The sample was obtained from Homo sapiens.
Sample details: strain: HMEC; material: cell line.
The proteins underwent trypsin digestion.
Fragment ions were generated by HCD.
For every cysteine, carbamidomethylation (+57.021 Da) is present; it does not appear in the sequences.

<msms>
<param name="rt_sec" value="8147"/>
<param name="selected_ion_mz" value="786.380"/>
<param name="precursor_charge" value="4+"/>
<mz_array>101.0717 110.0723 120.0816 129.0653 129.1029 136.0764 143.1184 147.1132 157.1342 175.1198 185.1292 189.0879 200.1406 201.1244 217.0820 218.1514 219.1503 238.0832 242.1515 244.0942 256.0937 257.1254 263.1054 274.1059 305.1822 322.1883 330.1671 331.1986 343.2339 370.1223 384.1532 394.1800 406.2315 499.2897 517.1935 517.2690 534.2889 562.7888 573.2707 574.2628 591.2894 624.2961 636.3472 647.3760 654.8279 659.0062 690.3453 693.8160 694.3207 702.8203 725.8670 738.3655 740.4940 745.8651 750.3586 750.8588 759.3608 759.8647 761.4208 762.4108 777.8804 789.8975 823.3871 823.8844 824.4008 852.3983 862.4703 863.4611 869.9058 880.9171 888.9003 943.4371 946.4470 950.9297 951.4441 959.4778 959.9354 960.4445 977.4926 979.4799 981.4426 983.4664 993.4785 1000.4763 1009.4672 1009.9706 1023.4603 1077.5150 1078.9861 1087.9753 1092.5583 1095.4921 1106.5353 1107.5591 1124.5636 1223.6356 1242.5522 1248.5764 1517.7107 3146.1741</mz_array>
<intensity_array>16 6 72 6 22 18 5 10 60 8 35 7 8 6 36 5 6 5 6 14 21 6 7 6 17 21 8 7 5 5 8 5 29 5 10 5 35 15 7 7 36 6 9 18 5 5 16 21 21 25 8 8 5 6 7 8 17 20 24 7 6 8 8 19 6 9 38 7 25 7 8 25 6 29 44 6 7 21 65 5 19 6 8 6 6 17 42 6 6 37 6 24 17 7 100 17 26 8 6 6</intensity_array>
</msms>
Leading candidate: KGDVVHCWYTGTLQ(deam)DGTVFDTNIQTSAK [0.90]; or KGDVVHCWYTGTLQDGTVFDTNIQTSAK picked at isotope +1 [0.05]
Deamidation and a 13C precursor both add about 1 Da.
Modified residues: deamidation on Q14
Matched intensity: 56%
Bond coverage: 17 of 27
Neutral mass: 3141.491 Da
Order not fixed by the main ion series: K1-V5, C7-Y9, T10-T12, D15-T17
Peaks accounted for for the first candidate:
imm. Q: 101.07
imm. H: 110.07
imm. F: 120.08
y1-H2O: 129.10
imm. Y: 136.08
y1: 147.11
internal-TS: 189.09
y2-H2O: 200.14
y2-NH3: 201.12
internal-DT: 217.08
y2: 218.15
internal-IQ: 242.15
internal-DGT-H2O: 256.09
internal-FD: 263.11
internal-DGT: 274.11
y3: 305.18
y4: 406.23
b5: 499.29
y5-NH3: 517.27
y5: 534.29
y10++: 562.79
b9++: 573.27
b6: 636.35
y6: 647.38
b12-H2O++: 693.82
b12-NH3++: 694.32
b12++: 702.82
b13-H2O++: 750.36
b13-NH3++: 750.86
b13++: 759.36
b13++ isotope: 759.86
y7: 761.42
b14++: 823.88
y8: 862.47
b17-H2O++: 951.44
y9-H2O: 959.48
b17++: 960.44
y9: 977.49
b18++: 1009.97
y10-H2O: 1106.54
y10: 1124.56
y11: 1223.64
b22++: 1248.58
b13: 1517.71